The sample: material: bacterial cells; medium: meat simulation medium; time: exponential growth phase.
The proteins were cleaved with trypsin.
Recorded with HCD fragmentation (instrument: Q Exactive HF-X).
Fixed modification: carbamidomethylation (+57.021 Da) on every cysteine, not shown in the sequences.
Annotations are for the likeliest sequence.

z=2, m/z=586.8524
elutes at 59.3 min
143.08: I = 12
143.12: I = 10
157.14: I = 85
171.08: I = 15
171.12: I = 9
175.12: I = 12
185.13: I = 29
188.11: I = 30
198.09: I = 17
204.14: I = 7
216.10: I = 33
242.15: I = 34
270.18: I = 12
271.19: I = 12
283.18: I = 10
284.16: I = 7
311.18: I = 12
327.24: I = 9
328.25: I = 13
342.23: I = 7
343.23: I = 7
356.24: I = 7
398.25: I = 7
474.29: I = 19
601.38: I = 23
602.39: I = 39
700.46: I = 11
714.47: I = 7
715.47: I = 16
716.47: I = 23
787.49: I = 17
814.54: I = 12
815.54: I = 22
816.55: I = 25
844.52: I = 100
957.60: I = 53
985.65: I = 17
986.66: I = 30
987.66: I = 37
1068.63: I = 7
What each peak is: {"y1 +R": 175.12, "y3 +WL": 474.29, "y5 +LI": 700.46, "y6 +S": 787.49, "y7 +G": 844.52, "y8 +L": 957.60, "b2 +NT": 216.10, "b2-H2O": 198.09, "b3-H2O": 311.18, "a2": 188.11}
Putative peptide: NTLGSLIWLR
Est. probability: 99%
Formula: C54H89N15O14; Precursor error: +16.1 ppm; Cleavages seen: 6 of 9; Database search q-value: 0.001; From protein: MarR family transcriptional regulator (BTBSAS_160051, A0A1D2LJZ3); Species: Brochothrix thermosphacta; Stretches of unproven order: N1-T2, W8-L9